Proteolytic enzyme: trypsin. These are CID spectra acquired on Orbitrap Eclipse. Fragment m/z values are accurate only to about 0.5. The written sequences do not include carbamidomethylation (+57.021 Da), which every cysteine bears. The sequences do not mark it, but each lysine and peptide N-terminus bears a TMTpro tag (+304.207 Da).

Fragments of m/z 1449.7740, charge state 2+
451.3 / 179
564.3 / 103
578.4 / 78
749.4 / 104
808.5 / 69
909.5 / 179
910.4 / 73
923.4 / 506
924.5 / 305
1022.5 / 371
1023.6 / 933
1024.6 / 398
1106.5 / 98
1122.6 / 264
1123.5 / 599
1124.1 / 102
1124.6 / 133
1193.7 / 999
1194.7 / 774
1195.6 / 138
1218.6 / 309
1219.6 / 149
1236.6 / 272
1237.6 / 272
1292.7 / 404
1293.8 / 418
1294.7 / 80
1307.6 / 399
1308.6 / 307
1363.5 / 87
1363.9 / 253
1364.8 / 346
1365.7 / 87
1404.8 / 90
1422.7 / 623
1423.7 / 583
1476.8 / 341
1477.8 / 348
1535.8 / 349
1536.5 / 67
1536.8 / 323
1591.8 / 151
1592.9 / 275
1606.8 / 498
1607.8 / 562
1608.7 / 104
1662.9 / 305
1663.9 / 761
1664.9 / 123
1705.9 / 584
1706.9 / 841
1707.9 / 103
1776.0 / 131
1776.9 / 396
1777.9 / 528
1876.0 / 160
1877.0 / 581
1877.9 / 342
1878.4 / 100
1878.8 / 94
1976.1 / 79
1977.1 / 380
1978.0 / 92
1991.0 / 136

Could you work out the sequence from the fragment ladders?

Since the precursor at m/z 1449.7740 has charge 2+, its neutral mass is 2897.533 Da.

The y ions, taken from the C-terminus, build up from water plus a proton (19.018):
y1 451.3: +432.3 = K(+304.21)
y2 564.3: +113.0 = L/I
y4 749.4: +185.1 = tentatively A + N, or G + Q, order unknown
y5 909.5: +160.1 = C(+57.02)
y6 1023.6: +114.1 = N
y7 1122.6: +99.0 = V
y8 1193.7: +71.1 = A
y9 1292.7: +99.0 = V
y10 1363.9: +71.2 = A
y11 1476.8: +112.9 = L/I
y12 1591.8: +115.0 = D
y13 1662.9: +71.1 = A
y14 1776.0: +113.1 = L/I
y15 1877.0: +101.0 = T
y16 1976.1: +99.1 = V
Delta (MH+ - last y): 922.4 = tentatively K(+304.21) + W, after taking off the terminal +304.21, order unknown

b fragments, read from the N-terminus, starting with one proton (1.007):
b 578.4: +577.4 = tentatively C(+57.02) + L/I, or S + W, after taking off the terminal +304.21, order unknown
b 808.5: +230.1 = tentatively D + D, or E + T, or M + V, order unknown
b 923.4: +114.9 = D
b 1022.5: +99.1 = V
b 1123.5: +101.0 = T
b 1236.6: +113.1 = L/I
b 1307.6: +71.0 = A
b 1422.7: +115.1 = D
b 1535.8: +113.1 = L/I
b 1606.8: +71.0 = A
b 1705.9: +99.1 = V
b 1776.9: +71.0 = A
b 1876.0: +99.1 = V

Together the steps give [577.4 Da][230.1 Da]DVTLADLAVAVNC[185.1 Da]LK, with each open stretch written as its mass. L = Leu or Ile.

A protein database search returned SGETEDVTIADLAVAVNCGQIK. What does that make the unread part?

577.4 = [TMTpro]-SGE (calculated 577.303)
230.1 = TE (calculated 230.090)
185.1 = GQ (calculated 185.080)
Peptide mass: 2897.530 Da (calculated).

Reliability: 99%
Peak assignments: 451.3 = y1, 564.3 = y2, 749.4 = y4, 909.5 = y5, 1023.6 = y6, 1122.6 = y7, 1193.7 = y8, 1292.7 = y9, 1363.9 = y10, 1476.8 = y11, 1591.8 = y12, 1662.9 = y13, 1776.0 = y14, 1877.0 = y15, 1976.1 = y16, 578.4 = b3, 808.5 = b5, 923.4 = b6, 1022.5 = b7, 1123.5 = b8, 1236.6 = b9, 1307.6 = b10, 1422.7 = b11, 1535.8 = b12, 1606.8 = b13, 1705.9 = b14, 1776.9 = b15, 1876.0 = b16, 1106.5 = b8-NH3, 1218.6 = b9-H2O, 1404.8 = b11-H2O, 910.4 = y5 13C, 924.5 = b6 13C, 1024.6 = y6 13C, 1194.7 = y8 13C, 1219.6 = b9-H2O 13C, 1308.6 = b10 13C, 1423.7 = b11 13C, 1477.8 = y11 13C, 1607.8 = b13 13C, 1777.9 = b15 13C, 1877.9 = y15 13C